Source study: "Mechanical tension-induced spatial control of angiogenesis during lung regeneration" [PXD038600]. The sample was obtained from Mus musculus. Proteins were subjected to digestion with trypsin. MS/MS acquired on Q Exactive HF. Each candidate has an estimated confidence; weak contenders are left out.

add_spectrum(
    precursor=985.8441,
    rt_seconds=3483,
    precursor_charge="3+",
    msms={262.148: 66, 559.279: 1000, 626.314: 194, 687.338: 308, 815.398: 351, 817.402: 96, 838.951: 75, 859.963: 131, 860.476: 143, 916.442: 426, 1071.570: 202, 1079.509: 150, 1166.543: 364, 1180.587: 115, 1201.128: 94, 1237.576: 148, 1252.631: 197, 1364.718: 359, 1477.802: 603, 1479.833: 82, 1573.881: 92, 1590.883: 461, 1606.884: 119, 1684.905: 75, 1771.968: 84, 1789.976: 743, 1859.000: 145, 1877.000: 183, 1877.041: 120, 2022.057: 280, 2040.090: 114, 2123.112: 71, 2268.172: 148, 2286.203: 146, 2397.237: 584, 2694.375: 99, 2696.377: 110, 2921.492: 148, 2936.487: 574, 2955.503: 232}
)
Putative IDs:
1. EHLLM[Oxidation]ALAGIDALLIQASYTQQPAESR - very strong
PTMs: oxidation on M5; Precursor mass error: -2.3 ppm; Bonds covered: 13 of 26; Protein match: Basement membrane-specific heparan sulfate proteoglycan core protein (Hspg2, Q05793); Location: 1075-1101; Organism: Mus musculus; Observed mass: 2954.510 Da; Order not fixed by the main ion series: E1-D11, P23-E25, S26-R27
Explained peaks:
- y2, 262.148
- y5, 559.279
- y6, 687.338
- y7, 815.398
- y8, 916.442
- y9, 1079.509
- y10, 1166.543
- y11, 1237.576
- b11, 1180.587
- b12 2+, 626.314
- b13, 1364.718
- b14, 1477.802
- b15, 1590.883
- b16 2+, 859.963
- b17, 1789.976
- b18, 1877.000
- b19, 2040.090
- b22, 2397.237
- b25, 2694.375
- b17-H2O, 1771.968
- b18-H2O, 1859.000
- b19-H2O, 2022.057
- b20-H2O, 2123.112
- parent, 2955.503